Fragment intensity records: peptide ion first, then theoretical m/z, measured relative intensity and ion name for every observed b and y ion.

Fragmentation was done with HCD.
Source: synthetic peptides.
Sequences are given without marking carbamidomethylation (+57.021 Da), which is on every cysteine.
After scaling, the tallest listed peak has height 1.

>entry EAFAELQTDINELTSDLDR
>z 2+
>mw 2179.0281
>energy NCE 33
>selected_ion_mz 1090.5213
	(1391.665 1.000) y(12)+
	(1062.506 0.830) y(9)+
	(348.155 0.820) b(3)+
	(201.087 0.650) b(2)+
	(706.337 0.590) y(6)+
	(1175.590 0.580) y(10)+
	(1290.617 0.570) y(11)+
	(548.235 0.430) b(5)+
	(819.421 0.430) y(7)+
	(1519.724 0.420) y(13)+
	(175.119 0.410) y(1)+
	(403.230 0.380) y(3)+
	(605.289 0.360) y(5)+
	(419.193 0.300) b(4)+
	(661.319 0.260) b(6)+
	(948.463 0.230) y(8)+
	(1632.807 0.220) y(14)+
	(290.146 0.170) y(2)+
	(518.257 0.150) y(4)+
	(789.378 0.090) b(7)+
	(1761.850 0.040) y(15)+
	(1005.452 0.030) b(9)+
//

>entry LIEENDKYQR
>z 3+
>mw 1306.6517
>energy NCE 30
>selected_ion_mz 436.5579
	(541.249 1.000) y(8)++
	(466.241 0.579) y(3)+
	(597.791 0.547) y(9)++
	(594.336 0.337) y(4)+
	(823.406 0.295) y(6)+
	(412.206 0.242) y(6)++
	(476.728 0.242) y(7)++
	(175.119 0.221) y(1)+
	(303.178 0.211) y(2)+
	(709.363 0.200) y(5)+
	(952.448 0.189) y(7)+
	(227.175 0.116) b(2)+
	(297.672 0.084) y(4)++
	(355.185 0.074) y(5)++
	(1081.491 0.074) y(8)+
//

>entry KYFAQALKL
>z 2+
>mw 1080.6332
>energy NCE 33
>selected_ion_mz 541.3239
	(260.197 1.000) y(2)+
	(822.451 0.739) b(7)+
	(790.482 0.696) y(7)+
	(709.367 0.565) b(6)+
	(953.545 0.522) y(8)+
	(643.414 0.304) y(6)+
	(444.318 0.217) y(4)+
	(638.330 0.217) b(5)+
	(292.166 0.174) b(2)+
	(373.281 0.174) y(3)+
	(439.234 0.130) b(3)+
	(510.271 0.130) b(4)+
	(572.377 0.130) y(5)+
	(132.102 0.087) y(1)+
	(319.668 0.087) b(5)++
//

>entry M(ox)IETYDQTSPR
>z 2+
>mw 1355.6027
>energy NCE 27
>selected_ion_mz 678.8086
	(1096.491 1.000) y(9)+
	(967.448 0.640) y(8)+
	(261.127 0.570) b(2)+
	(390.169 0.360) b(3)+
	(866.400 0.360) y(7)+
	(703.337 0.330) y(6)+
	(272.172 0.160) y(2)+
	(359.204 0.140) y(3)+
	(460.251 0.140) y(4)+
	(491.217 0.100) b(4)+
	(1209.575 0.070) y(10)+
	(588.310 0.040) y(5)+
	(175.119 0.020) y(1)+
	(654.280 0.020) b(5)+
	(897.366 0.020) b(7)+
	(998.414 0.010) b(8)+
//

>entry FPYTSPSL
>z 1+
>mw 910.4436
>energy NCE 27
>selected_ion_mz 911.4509
	(596.271 1.000) b(5)+
	(316.187 0.990) y(3)+
	(403.219 0.430) y(4)+
	(509.239 0.400) b(4)+
	(408.192 0.390) b(3)+
	(245.128 0.330) b(2)+
	(764.383 0.310) y(7)+
	(504.266 0.120) y(5)+
	(780.356 0.110) b(7)+
	(219.134 0.090) y(2)+
	(667.330 0.050) y(6)+
	(693.324 0.040) b(6)+
//

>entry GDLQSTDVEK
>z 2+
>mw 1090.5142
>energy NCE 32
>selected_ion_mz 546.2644
	(678.330 1.000) y(6)+
	(806.389 0.360) y(7)+
	(591.298 0.160) y(5)+
	(286.140 0.150) b(3)+
	(276.155 0.120) y(2)+
	(147.113 0.090) y(1)+
	(375.224 0.090) y(3)+
	(919.473 0.090) y(8)+
	(490.251 0.080) y(4)+
	(173.056 0.070) b(2)+
	(460.240 0.050) y(8)++
	(403.698 0.040) y(7)++
//

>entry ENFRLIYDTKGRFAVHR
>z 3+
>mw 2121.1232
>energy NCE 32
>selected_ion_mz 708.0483
	(536.312 1.000) y(9)++
	(175.119 0.539) y(1)+
	(1051.521 0.385) b(8)+
	(974.513 0.231) b(16)++
	(675.357 0.154) y(11)++
	(731.899 0.154) y(12)++
	(788.441 0.154) y(13)++
	(629.352 0.077) y(5)+
//

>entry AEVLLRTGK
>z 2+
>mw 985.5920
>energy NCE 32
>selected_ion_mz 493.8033
	(687.451 1.000) y(6)+
	(201.087 0.890) b(2)+
	(786.520 0.840) y(7)+
	(574.367 0.620) y(5)+
	(393.763 0.380) y(7)++
	(300.155 0.280) b(3)+
	(461.283 0.190) y(4)+
	(344.229 0.100) y(6)++
	(458.285 0.100) y(8)++
	(305.182 0.060) y(3)+
	(915.562 0.050) y(8)+
	(147.113 0.040) y(1)+
	(413.239 0.040) b(4)+
	(682.425 0.040) b(6)+
	(840.494 0.040) b(8)+
	(204.134 0.030) y(2)+
//

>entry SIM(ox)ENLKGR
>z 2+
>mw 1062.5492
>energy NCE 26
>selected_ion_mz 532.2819
	(432.224 1.000) y(7)++
	(863.440 0.593) y(7)+
	(716.405 0.315) y(6)+
	(201.123 0.204) b(2)+
	(232.140 0.204) y(2)+
	(587.362 0.148) y(5)+
	(360.235 0.111) y(3)+
	(488.766 0.111) y(8)++
	(348.159 0.093) b(3)+
	(473.319 0.074) y(4)+
	(704.328 0.056) b(6)+
//

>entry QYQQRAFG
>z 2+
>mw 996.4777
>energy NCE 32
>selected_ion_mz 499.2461
	(706.363 1.000) y(6)+
	(578.305 0.610) y(5)+
	(450.246 0.288) y(4)+
	(869.426 0.220) y(7)+
	(223.108 0.186) y(2)+
	(292.129 0.119) b(2)+
	(420.188 0.051) b(3)+
	(461.730 0.051) b(7)++
	(388.196 0.034) b(6)++
	(704.347 0.034) b(5)+
	(775.385 0.034) b(6)+
	(352.677 0.017) b(5)++
//